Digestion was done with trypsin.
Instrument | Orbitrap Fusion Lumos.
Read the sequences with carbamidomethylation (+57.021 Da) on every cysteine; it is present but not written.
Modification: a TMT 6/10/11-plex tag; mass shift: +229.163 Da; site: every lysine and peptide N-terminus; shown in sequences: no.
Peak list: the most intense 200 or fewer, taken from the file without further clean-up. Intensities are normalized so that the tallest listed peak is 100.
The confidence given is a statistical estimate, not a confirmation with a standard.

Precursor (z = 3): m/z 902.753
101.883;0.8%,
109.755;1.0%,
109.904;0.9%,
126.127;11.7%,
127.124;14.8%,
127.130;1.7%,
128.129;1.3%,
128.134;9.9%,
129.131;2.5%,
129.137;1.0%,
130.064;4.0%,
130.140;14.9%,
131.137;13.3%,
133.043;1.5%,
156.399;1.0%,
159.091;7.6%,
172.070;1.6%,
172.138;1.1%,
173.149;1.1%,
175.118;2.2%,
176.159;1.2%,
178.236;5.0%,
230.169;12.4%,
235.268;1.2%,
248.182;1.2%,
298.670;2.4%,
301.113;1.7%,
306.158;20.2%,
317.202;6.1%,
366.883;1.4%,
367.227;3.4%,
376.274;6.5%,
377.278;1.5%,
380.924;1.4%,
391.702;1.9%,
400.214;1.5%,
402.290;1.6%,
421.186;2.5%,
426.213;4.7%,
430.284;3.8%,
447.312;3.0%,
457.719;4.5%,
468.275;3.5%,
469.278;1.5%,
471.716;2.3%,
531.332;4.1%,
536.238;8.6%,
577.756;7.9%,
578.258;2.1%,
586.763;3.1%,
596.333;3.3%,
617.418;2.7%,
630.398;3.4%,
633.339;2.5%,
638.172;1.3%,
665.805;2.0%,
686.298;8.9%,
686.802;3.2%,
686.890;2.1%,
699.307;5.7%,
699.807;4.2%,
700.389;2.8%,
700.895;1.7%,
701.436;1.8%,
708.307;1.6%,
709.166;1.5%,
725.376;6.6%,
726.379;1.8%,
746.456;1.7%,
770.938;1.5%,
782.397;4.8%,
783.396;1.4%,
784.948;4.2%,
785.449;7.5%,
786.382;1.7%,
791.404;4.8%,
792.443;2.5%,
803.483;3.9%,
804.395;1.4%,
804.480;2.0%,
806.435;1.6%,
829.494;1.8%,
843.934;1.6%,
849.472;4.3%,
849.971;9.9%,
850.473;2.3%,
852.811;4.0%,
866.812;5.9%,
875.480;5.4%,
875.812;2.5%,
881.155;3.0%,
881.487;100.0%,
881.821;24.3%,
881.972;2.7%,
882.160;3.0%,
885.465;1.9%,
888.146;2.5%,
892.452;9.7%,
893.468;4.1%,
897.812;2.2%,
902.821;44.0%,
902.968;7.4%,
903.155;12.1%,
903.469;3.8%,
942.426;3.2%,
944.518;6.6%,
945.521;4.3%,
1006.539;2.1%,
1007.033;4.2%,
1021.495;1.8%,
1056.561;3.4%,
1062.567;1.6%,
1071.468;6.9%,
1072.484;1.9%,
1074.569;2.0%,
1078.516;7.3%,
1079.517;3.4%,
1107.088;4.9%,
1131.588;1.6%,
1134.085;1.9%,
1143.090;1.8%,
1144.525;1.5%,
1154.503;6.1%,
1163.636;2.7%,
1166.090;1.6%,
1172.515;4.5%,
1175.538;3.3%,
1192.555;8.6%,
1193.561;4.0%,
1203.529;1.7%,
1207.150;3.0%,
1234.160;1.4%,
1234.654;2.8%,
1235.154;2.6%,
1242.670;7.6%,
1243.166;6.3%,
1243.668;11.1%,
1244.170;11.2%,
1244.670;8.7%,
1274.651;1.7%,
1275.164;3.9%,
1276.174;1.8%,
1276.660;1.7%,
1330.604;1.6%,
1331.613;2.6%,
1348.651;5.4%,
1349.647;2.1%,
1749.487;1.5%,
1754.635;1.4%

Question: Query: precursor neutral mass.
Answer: The m/z less the proton mass (1.00728), all multiplied by 3, is 2705.237 Da.

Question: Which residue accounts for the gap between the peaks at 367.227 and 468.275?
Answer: The gap equals 101.048 and corresponds to threonine (T), which has a residue mass of 101.048.

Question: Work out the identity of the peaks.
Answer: y1 = 175.118, y2 = 306.158, y3 = 421.186, y5 = 633.339, y7 = 791.404, y8 = 892.452, y9 = 1021.495, y10 = 1078.516, y11 = 1192.555, y13 = 1348.651, b1 = 367.227, b2 = 468.275, b3 = 596.333, b3(2+) = 298.670, b4 = 725.376, b5 = 782.397, b5(2+) = 391.702, b6 = 942.426, b6(2+) = 471.716, b7 = 1071.468, b7(2+) = 536.238, b8 = 1172.515, b8(2+) = 586.763, b10(2+) = 708.307, y11-NH3 = 1175.538, y13-NH3 = 1331.613, b8-H2O = 1154.503, b8-H2O(2+) = 577.756, b10-H2O(2+) = 699.307, a8 = 1144.525, NGE internal = 301.113, immonium C(cam) = 133.043, immonium W = 159.091, intact tag = 230.169, reporter = 126.127, reporter = 127.124, reporter = 127.130, reporter = 128.129, reporter = 128.134, reporter = 129.131, reporter = 129.137, reporter = 130.140, reporter = 131.137, b2 iso1 = 469.278, b8-H2O(2+) iso1 = 578.258, b10-H2O(2+) iso1 = 699.807, b4 iso1 = 726.379, b5 iso1 = 783.396, y10 iso1 = 1079.517, y11 iso1 = 1193.561, y13 iso1 = 1349.647

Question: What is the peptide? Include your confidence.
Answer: HTQEGCETWGVNGETGTLVDMR
ID confidence: 99%
Other candidates: none

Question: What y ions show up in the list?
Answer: y1, y2, y3, y5, y7, y8, y9, y10, y11 and y13.